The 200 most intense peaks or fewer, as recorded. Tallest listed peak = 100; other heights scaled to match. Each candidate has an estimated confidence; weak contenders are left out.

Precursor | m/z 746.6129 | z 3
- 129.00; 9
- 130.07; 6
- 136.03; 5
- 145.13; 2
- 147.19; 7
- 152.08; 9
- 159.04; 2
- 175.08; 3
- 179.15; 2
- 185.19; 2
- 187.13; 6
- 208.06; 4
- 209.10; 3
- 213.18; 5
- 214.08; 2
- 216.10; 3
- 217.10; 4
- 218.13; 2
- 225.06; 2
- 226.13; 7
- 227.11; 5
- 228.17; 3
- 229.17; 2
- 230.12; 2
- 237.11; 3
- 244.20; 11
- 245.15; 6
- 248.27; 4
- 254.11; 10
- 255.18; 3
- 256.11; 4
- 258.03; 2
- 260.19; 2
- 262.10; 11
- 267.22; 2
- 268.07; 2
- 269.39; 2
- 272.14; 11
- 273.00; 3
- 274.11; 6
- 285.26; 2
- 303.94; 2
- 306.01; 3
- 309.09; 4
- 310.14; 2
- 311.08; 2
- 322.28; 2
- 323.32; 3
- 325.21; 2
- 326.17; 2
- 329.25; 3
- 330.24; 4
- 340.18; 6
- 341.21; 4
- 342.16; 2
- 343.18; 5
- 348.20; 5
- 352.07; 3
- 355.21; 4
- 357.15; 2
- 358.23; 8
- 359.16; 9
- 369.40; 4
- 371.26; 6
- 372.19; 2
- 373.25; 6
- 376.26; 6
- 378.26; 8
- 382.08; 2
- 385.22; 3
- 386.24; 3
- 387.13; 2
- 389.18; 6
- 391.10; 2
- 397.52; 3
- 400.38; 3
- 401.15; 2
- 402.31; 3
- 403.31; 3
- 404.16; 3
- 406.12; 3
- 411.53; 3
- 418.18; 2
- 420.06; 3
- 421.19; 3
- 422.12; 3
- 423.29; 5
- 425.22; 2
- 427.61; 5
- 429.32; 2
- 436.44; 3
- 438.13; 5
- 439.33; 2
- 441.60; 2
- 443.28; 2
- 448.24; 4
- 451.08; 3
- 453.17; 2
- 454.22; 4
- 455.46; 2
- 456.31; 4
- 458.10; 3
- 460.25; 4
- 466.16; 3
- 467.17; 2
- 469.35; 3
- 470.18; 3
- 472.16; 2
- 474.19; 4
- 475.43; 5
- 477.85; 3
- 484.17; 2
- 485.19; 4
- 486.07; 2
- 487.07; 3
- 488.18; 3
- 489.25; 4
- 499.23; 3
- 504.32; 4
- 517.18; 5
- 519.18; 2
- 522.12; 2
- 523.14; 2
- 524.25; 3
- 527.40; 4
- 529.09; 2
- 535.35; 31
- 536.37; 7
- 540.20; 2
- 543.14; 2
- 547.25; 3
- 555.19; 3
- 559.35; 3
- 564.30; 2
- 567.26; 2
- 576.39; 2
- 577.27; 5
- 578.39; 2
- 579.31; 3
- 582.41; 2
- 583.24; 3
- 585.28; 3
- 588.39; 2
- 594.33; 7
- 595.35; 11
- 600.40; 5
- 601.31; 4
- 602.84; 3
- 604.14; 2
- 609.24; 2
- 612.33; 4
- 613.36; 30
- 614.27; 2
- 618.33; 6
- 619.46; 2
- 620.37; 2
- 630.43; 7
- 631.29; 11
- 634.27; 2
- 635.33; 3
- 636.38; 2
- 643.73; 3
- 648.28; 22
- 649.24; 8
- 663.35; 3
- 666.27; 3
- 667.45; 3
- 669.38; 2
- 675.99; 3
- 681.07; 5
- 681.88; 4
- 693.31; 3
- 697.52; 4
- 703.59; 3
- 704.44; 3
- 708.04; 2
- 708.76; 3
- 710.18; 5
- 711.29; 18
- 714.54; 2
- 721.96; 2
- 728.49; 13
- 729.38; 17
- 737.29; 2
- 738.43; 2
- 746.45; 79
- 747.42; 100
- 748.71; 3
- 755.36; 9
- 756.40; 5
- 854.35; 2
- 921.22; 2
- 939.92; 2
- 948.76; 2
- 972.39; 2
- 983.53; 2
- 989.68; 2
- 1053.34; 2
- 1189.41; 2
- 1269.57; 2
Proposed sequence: QRGS[Phospho]ETDTDSEVHES[Phospho]ASDK
P(correct): 25%
Runners-up: QRGSETDTDS[Phospho]EVHES[Phospho]ASDK (confidence 15%); QRGSET[Phospho]DTDSEVHES[Phospho]ASDK (confidence 15%); QRGSETDT[Phospho]DSEVHES[Phospho]ASDK (confidence 15%)
Positional isomers that this scan does not fully resolve.
Explained peaks, assuming the first: 129.00 = y1-H2O; 147.19 = y1; 262.10 = y2; 285.26 = b2; 420.06 = y4; 429.32 = b8-H3PO4^2; 489.25 = y5-H3PO4; 540.20 = b5-H3PO4; 579.31 = b10^2; 618.33 = y6-H3PO4; 619.46 = y6-H3PO4 isotope; 755.36 = y7-H3PO4; 972.39 = b9-H3PO4; 983.53 = y9-H3PO4

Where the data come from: The sample was obtained from Mus musculus. Mass spectrometer: Orbitrap Fusion Lumos. Fragment m/z values are accurate only to about 0.5.